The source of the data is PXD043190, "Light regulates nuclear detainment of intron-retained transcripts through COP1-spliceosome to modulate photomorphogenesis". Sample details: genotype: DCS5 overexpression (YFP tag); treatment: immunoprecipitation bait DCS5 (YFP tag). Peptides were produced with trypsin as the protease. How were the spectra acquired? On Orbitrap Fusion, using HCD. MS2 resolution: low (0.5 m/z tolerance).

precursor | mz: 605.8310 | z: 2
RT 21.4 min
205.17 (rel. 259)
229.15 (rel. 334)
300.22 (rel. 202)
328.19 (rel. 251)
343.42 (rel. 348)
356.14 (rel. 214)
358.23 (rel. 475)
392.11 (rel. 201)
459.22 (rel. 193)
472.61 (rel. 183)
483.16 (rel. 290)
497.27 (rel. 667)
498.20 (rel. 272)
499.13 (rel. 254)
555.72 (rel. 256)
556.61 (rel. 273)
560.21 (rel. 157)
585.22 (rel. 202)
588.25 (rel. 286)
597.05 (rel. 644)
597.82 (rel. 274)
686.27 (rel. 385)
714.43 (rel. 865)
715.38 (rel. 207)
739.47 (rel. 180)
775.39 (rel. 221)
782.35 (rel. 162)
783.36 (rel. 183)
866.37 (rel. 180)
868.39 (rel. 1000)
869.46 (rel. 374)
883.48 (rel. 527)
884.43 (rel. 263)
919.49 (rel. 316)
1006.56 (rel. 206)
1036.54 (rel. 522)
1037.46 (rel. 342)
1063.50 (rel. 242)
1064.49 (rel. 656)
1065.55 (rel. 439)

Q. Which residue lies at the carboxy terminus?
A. Lysine, K.

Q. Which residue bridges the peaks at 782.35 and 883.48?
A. The step is 101.13; threonine (T) has residue mass 101.05 and matches it.

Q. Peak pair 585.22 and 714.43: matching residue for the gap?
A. They sit 129.21 apart, and that matches glutamate (E) (residue mass 129.04).

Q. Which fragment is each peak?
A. {"y(3)+": 343.42, "y(5)+": 497.27, "y(7)+": 782.35, "y(8)+": 883.48, "b(3)+": 229.15, "b(4)+": 328.19, "b(6)+": 585.22, "b(7)+": 714.43, "b(9)+": 868.39, "b(11)+": 1064.49, "a(4)+": 300.22, "precursor-H2O++": 597.05, "y(5)+ iso1": 498.20, "b(7)+ iso1": 715.38, "b(9)+ iso1": 869.46, "y(8)+ iso1": 884.43, "b(11)+ iso1": 1065.55}

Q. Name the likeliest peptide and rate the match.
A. GGNVTREPGPVK - confident

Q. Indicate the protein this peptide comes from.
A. Lactoylglutathione lyase GLX1 (GLX1, O65398), residues 108 to 119; it is shared, with other genes numbering 2.

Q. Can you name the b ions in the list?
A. b3, b4, b6, b7, b9 and b11.

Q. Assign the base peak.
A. m/z 868.39 represents b(9)+, namely the first 9 residues (GGNVTREPG), charge 1+.

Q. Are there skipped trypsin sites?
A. 1; cleavage was missed after R6.